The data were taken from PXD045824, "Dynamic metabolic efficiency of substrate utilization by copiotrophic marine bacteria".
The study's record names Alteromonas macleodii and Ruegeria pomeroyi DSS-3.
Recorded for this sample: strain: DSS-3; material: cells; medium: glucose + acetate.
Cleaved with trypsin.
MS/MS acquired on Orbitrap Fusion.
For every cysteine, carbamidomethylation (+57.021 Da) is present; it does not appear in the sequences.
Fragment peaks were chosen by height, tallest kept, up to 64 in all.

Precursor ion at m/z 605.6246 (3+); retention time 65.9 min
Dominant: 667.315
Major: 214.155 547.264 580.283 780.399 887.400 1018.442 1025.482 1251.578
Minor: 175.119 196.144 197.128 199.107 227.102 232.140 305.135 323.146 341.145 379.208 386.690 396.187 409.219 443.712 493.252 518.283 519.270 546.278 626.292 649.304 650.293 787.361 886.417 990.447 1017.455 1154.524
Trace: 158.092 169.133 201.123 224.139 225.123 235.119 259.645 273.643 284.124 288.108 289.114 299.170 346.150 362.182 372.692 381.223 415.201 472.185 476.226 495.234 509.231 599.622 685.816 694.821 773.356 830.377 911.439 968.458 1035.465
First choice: QIGQHPEGGMISSNFGR
Confidence: 0.99
Modifications: none
Bonds covered: 15 of 16
From protein: DNA topoisomerase 1 (topA, Q5LNX4)
Order not fixed by the main ion series: Q1-I2
Fragment matches: y1 at 175.119; y2 at 232.140; y3 at 379.208; y4 at 493.252; y5 at 580.283; y6 at 667.315; y7 at 780.399; y8 at 911.439; y9 at 968.458; y10 at 1025.482; y11 at 1154.524; y12 at 1251.578; y12 2+ at 626.292; y13 2+ at 694.821; y15 2+ at 787.361; b3 at 299.170; b10 at 1035.465; y1-NH3 at 158.092; y3-NH3 at 362.182; y4-NH3 at 476.226; y6-H2O at 649.304; y6-NH3 at 650.293; y13-H2O 2+ at 685.816; b2-H2O at 224.139; b2-NH3 at 225.123; b4-H2O at 409.219; b5-H2O at 546.278; b5-NH3 at 547.264; b5-H2O 2+ at 273.643; b7-NH3 at 773.356; b7-H2O 2+ at 386.690; b8-NH3 at 830.377; b8-H2O 2+ at 415.201; b9-H2O at 886.417; b9-NH3 at 887.400; b9-H2O 2+ at 443.712; b10-H2O at 1017.455; b10-NH3 at 1018.442; b10-H2O 2+ at 509.231; a2 at 214.155; precursor-H2O 3+ at 599.622; PE-CO internal at 199.107; IS internal at 201.123; PE internal at 227.102; HP internal at 235.119; PEG internal at 284.124; SSN internal at 289.114; GQH internal at 323.146; PEGG internal at 341.145; PEGGM internal at 472.185